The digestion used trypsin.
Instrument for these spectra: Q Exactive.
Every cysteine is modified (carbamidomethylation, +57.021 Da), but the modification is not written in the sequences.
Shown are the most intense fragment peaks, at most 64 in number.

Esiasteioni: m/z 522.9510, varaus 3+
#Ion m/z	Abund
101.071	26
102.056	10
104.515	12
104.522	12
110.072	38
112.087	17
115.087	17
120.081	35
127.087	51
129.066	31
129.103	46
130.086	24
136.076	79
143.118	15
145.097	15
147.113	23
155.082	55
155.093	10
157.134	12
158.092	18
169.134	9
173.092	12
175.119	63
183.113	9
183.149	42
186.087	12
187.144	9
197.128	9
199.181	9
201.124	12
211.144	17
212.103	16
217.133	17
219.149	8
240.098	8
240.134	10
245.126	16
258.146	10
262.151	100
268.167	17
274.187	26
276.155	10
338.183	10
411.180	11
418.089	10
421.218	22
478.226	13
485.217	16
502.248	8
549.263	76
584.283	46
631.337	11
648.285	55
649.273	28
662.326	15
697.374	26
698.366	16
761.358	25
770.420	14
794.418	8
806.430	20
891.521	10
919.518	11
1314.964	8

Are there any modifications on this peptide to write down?
No.

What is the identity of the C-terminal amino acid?
Arginine, R.

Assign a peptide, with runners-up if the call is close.
- KRPFYNLVATDSR	very high, 99%

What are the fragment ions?
262.151 = y(2), 136.076 = immonium Y, 549.263 = y(5), 175.119 = y(1), 120.081 = immonium F, 806.430 = b(6), 158.092 = y(1)-NH3, 112.087 = immonium R-NH3, 245.126 = y(2)-NH3, 478.226 = y(4), 919.518 = b(7), 338.183 = b(5)-NH3 2+, 891.521 = a(7)